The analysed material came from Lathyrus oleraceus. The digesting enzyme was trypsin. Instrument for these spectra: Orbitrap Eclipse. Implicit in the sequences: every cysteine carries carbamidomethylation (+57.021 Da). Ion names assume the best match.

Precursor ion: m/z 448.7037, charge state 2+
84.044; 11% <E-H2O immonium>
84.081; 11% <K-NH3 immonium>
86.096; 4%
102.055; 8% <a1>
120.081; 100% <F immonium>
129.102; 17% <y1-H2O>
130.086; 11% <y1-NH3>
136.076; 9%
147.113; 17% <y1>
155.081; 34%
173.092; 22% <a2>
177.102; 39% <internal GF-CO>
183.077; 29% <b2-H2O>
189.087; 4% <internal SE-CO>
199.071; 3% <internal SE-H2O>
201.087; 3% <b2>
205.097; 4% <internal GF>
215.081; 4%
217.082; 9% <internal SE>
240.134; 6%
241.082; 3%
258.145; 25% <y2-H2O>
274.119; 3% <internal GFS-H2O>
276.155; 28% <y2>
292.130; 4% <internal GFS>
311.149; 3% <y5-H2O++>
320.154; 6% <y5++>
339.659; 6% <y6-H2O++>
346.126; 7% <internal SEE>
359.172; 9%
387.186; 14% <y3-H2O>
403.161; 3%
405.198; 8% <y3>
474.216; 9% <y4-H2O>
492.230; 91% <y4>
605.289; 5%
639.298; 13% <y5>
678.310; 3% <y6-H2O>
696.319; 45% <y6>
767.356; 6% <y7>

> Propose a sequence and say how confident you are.
EAGFSEEK (very high, 99%)

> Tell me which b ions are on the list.
b2.

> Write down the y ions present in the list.
y1, y2, y3, y4, y5, y6 and y7.